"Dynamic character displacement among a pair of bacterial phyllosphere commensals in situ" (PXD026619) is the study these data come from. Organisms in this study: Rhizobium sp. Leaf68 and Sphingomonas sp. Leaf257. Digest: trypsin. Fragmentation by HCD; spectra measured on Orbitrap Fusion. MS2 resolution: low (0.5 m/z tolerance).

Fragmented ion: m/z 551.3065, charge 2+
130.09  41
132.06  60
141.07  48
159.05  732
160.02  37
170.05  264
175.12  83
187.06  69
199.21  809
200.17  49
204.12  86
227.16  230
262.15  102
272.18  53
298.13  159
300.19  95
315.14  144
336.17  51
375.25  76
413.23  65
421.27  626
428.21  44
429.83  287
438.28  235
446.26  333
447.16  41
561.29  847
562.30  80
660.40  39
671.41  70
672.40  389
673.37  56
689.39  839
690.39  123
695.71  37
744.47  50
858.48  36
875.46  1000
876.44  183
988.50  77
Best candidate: LLWQDALSR
Chance of being right: 99%
Modifications: none
Theoretical neutral mass: 1100.5978 Da
Error: +0.5 ppm
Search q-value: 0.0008
Observed mass: 1100.598 Da
Order taken from the database: none
Peak labels: y1 (175.12); y2 (262.15); y3 (375.25); y4 (446.26); y5 (561.29); y6 (689.39); y7 (875.46); y7++ (438.28); y8 (988.50); b2 (227.16); b3 (413.23); y4-H2O (428.21); y5-H2O++ (272.18); y6-H2O (671.41); y6-H2O++ (336.17); y7-NH3 (858.48); a2 (199.21); imm(W) (159.05); y4 isotope (447.16); y5 isotope (562.30); y6 isotope (690.39); y7 isotope (876.44)